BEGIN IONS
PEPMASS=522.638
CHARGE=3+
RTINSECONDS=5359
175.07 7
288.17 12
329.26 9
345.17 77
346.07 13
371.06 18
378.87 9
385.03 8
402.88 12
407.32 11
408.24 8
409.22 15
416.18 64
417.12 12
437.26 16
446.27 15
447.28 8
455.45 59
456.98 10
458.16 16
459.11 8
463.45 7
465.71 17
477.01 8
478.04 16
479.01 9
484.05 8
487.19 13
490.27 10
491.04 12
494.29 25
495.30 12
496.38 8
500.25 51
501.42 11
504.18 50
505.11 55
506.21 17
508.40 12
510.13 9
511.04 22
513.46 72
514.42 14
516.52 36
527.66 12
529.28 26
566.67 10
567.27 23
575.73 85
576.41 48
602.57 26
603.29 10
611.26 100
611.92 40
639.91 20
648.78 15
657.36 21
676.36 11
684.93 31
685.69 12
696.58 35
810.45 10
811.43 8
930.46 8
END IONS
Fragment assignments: 175.07: y1 +R | 288.17: y2 +I | 345.17: y3 +G | 416.18: y4 +A | 529.28: y5 +L | 657.36: y6 +Q | 329.26: y6++ | 378.87: y7++ +V | 484.05: y9++ +PL | 810.45: b8 | 455.45: b9++ +V | 575.73: b11++ +QL | 611.26: b12++ +A | 639.91: b13++ +G | 696.58: b14++ +I | 446.27: b9-H2O++ | 516.52: prec-H2O+++ | 417.12: y4 isotope
Leading candidate: QPSSLSPLVQLAGIR
ID confidence: secure
Other candidates: none found
Matched intensity: 42% | Protein's organism: Escherichia coli | Order not fixed by the main ion series: Q1-S6, P7-L8

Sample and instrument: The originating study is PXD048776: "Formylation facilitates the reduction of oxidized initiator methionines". The sample comes from Escherichia coli. Conditions of this sample: method: C18 nanoLC, Orbitrap Fusion Lumos, positive mode, DDA CID. The proteins underwent trypsin digestion. The spectra were recorded with CID fragmentation. The fragment scans are low resolution (about ±0.5 m/z).